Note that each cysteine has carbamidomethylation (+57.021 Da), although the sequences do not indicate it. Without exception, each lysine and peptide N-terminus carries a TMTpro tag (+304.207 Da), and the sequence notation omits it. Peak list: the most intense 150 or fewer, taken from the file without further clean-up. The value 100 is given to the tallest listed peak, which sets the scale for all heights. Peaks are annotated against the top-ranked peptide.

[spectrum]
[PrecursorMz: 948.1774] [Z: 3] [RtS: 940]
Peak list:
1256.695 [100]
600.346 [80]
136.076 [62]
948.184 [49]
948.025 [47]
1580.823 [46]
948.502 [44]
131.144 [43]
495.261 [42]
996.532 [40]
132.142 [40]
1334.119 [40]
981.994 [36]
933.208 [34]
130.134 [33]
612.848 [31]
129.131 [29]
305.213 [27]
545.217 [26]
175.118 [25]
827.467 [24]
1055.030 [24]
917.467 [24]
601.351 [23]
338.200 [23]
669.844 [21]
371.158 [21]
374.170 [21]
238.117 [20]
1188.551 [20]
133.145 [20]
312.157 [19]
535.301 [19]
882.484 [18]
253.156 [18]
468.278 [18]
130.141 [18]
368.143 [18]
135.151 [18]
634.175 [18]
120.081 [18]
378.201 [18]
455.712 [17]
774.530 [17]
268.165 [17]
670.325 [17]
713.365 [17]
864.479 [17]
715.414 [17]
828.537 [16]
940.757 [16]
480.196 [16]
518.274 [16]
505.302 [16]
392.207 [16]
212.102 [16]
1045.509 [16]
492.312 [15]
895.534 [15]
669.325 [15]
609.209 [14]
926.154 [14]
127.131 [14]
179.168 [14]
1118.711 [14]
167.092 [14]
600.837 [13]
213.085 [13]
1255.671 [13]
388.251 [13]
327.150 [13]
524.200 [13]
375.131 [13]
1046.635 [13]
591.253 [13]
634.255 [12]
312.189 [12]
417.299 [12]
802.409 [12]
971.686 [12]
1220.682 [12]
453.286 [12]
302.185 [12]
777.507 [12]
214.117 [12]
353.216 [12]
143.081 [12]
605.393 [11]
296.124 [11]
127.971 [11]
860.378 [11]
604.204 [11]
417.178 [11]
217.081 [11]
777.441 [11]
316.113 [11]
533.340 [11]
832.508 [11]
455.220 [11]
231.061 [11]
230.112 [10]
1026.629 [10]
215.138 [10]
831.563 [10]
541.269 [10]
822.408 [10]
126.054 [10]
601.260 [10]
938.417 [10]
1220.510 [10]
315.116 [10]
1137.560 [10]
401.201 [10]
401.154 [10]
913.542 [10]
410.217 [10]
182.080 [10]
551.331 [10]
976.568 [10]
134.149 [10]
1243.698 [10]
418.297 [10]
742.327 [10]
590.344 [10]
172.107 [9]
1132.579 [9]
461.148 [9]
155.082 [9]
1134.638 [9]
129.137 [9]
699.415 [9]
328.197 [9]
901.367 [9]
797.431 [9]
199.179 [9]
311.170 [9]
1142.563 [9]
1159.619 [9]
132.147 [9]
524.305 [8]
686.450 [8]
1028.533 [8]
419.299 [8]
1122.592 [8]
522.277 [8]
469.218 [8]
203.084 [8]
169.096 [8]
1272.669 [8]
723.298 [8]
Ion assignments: 175.118 -> y1, 600.346 -> y6, 699.415 -> y7, 913.542 -> y9, 1026.629 -> y10, 1256.695 -> y12, 535.301 -> b2, 882.484 -> b5, 996.532 -> b6, 1272.669 -> b8, 328.197 -> y3-NH3, 895.534 -> y9-H2O, 505.302 -> y10-NH3++, 777.441 -> b4-H2O, 864.479 -> b5-H2O, 1142.563 -> b7-NH3, 1255.671 -> b8-NH3, 378.201 -> internal-YLT, 120.081 -> immonium F, 136.076 -> immonium Y, 305.213 -> tag ion, 127.131 -> reporter, 129.131 -> reporter, 129.137 -> reporter, 130.134 -> reporter, 130.141 -> reporter, 131.144 -> reporter, 132.142 -> reporter, 132.147 -> reporter, 133.145 -> reporter, 134.149 -> reporter, 135.151 -> reporter, 601.351 -> y6 13C
Sequence: TEFLSNYLTNVDDITLVPGTLGR
Estimated probability: 90%
Molecular formula: C121[13C]7H205N29[15N]2O41; Calculated mass: 2841.5085 Da; Explained intensity: 31%; Protein: Autotaxin (ENPP2, Q13822); Position in protein: 370-392; Taxon: Homo sapiens; Precursor neutral mass: 2841.510 Da; Stretches of unproven order: T1-E2, F3-S5, Y7-L8, T9-V11, T15-L16, P18-G22

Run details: The material is from Homo sapiens. Sample details: run type: fraction series; material: spinal cord tissue; extract: high-pH reversed-phase peptide fraction; fraction: 06. The proteins underwent trypsin digestion. Mass spectrometer: Orbitrap Astral. Fragmentation method: HCD.